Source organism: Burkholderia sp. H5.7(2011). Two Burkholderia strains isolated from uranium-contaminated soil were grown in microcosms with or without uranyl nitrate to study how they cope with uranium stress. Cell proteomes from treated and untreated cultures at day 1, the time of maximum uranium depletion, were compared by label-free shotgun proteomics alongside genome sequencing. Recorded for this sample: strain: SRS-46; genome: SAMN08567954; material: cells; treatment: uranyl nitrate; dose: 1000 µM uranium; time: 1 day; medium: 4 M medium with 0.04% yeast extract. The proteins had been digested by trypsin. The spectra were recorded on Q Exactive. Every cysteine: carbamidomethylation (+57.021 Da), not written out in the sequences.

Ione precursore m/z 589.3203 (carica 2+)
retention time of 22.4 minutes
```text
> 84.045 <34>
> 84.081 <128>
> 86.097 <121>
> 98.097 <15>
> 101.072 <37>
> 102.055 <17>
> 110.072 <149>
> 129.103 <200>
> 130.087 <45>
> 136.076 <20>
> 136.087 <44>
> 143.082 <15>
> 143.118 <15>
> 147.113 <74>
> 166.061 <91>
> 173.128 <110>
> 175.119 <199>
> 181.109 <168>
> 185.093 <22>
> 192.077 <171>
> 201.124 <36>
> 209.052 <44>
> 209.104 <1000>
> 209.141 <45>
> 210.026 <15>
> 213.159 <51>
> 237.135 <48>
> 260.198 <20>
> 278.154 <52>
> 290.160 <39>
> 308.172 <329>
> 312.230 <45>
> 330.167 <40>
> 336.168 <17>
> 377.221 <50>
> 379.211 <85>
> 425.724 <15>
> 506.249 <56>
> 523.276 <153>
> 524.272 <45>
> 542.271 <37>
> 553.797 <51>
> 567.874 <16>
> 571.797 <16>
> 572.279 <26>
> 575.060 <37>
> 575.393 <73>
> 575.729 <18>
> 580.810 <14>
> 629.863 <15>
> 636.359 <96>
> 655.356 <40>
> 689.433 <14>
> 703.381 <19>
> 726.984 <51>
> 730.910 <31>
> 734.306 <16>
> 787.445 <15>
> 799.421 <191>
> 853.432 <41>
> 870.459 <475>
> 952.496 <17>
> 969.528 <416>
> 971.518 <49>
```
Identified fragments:
175.119: y1 +R
523.276: y4 +PNH
636.359: y5 +L
799.421: y6 +Y
870.459: y7 +A
969.528: y8 +V
553.797: y9(2+) +H
209.104: b2 +AH
308.172: b3 +V
379.211: b4 +A
542.271: b5 +Y
655.356: b6 +L
506.249: y4-NH3
853.432: y7-NH3
952.496: y8-NH3
290.160: b3-H2O
181.109: a2
209.141: internal HV-CO
237.135: internal HV
86.097: imm. L/I
110.072: imm. H
136.076: imm. Y
Hits:
  AHVAYLPNHR - 0.90
Elemental formula: C53H80N18O13
Precursor mass error: +9.2 ppm
Matched intensity: 67%
Cleavages seen: 7 of 9
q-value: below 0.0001
Neutral mass: 1176.626 Da
Stretches of unproven order: P7-H9